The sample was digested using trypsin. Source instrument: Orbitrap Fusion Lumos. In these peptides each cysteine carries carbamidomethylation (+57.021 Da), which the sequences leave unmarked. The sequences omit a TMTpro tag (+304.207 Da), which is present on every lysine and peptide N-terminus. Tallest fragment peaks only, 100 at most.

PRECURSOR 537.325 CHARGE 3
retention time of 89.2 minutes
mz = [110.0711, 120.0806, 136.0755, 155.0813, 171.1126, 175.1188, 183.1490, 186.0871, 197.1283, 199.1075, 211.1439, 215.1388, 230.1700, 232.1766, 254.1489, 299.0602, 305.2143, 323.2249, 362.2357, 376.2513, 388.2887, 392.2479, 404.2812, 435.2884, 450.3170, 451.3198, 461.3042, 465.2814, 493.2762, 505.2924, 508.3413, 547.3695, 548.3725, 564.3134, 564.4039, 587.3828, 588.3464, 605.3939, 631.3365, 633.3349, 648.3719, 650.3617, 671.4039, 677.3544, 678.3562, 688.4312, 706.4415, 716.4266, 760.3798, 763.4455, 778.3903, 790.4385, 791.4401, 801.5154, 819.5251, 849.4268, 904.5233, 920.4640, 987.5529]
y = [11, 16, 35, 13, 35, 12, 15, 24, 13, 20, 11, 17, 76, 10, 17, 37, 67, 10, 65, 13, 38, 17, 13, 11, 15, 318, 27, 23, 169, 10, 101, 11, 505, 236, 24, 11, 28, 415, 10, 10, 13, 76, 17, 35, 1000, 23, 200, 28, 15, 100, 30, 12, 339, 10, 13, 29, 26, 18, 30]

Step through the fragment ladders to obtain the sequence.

Precursor neutral mass is 1608.953 Da (m/z 537.325, charge state 3+).

y ladder (C-terminus first), start = water + proton (19.018):
y1 451.3198: +432.3020 = K(+304.21)
y2 548.3725: +97.0527 = P
y3 605.3939: +57.0214 = G
y4 706.4415: +101.0476 = T
y5 819.5251: +113.0836 = L/I
From the final y ion to the full peptide (MH+): 790.44 = residues left unassigned

b series read N-terminus first; origin at a proton (1.007):
b1 362.2357: +361.2284 = G with the terminal +304.21
b2 493.2762: +131.0405 = M
b3 564.3134: +71.0372 = A
b4 678.3562: +114.0428 = N
b5 791.4401: +113.0839 = L/I
b6 904.5233: +113.0832 = L/I

The matched peptide is GMANLLTGPK, calculated mass 1608.952 Da. The masses do not tell L from I, so that choice is not read from the ladders.

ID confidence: 0.99
Annotation: 155.08 is internal GP, 186.09 is internal AN, 197.13 is internal LT-H2O, 215.14 is internal LT, 305.21 is whole tag, 362.24 is b(1), 451.32 is y(1), 465.28 is a(2), 493.28 is b(2), 548.37 is y(2), 564.31 is b(3), 587.38 is y(3)-H2O, 605.39 is y(3), 650.36 is a(4), 678.36 is b(4), 688.43 is y(4)-H2O, 706.44 is y(4), 763.45 is a(5), 791.44 is b(5), 801.52 is y(5)-H2O, 819.53 is y(5), 904.52 is b(6), 987.55 is b(7)-H2O